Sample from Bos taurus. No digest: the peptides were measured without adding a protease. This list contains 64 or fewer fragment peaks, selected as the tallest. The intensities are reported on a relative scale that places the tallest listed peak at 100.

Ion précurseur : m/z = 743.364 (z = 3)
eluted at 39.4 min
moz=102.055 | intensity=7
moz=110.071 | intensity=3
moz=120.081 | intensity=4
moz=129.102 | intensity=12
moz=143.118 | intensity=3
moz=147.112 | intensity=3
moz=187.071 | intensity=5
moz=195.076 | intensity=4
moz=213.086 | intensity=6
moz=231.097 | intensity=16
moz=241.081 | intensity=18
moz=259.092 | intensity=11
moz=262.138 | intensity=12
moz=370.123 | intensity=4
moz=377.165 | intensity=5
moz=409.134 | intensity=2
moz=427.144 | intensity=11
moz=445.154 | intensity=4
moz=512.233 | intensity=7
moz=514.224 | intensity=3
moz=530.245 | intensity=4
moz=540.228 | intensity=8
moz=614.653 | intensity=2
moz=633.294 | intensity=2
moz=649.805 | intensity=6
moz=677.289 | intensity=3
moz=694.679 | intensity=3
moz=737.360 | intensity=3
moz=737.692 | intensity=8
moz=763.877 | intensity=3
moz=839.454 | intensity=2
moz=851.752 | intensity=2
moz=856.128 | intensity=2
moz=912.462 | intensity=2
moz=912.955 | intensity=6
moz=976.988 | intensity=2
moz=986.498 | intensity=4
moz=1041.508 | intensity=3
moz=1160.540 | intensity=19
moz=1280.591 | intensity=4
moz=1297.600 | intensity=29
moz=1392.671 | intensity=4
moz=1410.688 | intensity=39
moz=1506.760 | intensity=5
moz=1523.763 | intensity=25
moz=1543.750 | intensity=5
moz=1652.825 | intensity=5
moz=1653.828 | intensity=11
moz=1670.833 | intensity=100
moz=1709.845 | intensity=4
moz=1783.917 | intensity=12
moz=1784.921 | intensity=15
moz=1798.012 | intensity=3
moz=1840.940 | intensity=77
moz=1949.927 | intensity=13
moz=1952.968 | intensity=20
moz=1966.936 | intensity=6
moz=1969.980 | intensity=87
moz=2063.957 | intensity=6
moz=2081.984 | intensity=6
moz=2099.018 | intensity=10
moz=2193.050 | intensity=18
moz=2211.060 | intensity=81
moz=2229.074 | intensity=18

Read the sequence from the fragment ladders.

Taking the precursor at m/z 743.364 with its charge of 3+, we get a neutral mass of 2227.070 Da.

y series, C-terminal residue first, counted from water plus a proton (19.018):
y1 147.112: +128.094 = K
y2 262.138: +115.026 = D
y3 377.165: +115.027 = D
y4 514.224: +137.059 = H
y5 677.289: +163.065 = Y
y? 1160.540: +483.251 = an unresolved gap
y? 1297.600: +137.060 = H
y? 1410.688: +113.088 = L/I
y? 1523.763: +113.075 = L/I
y? 1670.833: +147.070 = F
y? 1783.917: +113.084 = L/I
y? 1840.940: +57.023 = G
y? 1969.980: +129.040 = E
y? 2099.018: +129.038 = E
From: last y ion; to: whole peptide (MH+); difference: 129.06 = E

Beginning at a proton (1.007), read the b ions from the N-terminus:
b2 259.092: +258.085 = tentatively E + E
b? 445.154: +186.062 = a gap that could be W, or A + D, or E + G
b? 1966.936: +1521.782 = an unresolved gap
How far from the last b ion to MH+ minus water? 243.13 = a gap that could be D + K, or R + S

That gives EEEGLFLLH(483.251 Da)YHDDK; these steps do not settle the rest. L stands for leucine or isoleucine, which have the same mass.

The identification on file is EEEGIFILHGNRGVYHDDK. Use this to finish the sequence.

483.251: GNRGV, 483.255 by calculation
Its calculated mass is 2227.066 Da, and the precursor gives 2227.070.

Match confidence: near certain
Assignments:
ion	m/z
y1	147.112
y2	262.138
y3	377.165
y4	514.224
y5	677.289
y10	1160.540
y11	1297.600
y12	1410.688
y13	1523.763
y14	1670.833
y15	1783.917
y16	1840.940
y17	1969.980
y18	2099.018
b2	259.092
b4	445.154
b17	1966.936
y1-H2O	129.102
y12-H2O	1392.671
y14-H2O	1652.825
y16-NH3++	912.462
y17-NH3	1952.968
y17-NH3++	976.988
b2-H2O	241.081
b3-H2O	370.123
b4-H2O	427.144
b5-H2O	540.228
b18-H2O	2063.957
a1	102.055
a2	231.097
p-H2O+++	737.360
int. EG	187.071
imm. H	110.071
imm. F	120.081
y15 13C	1784.921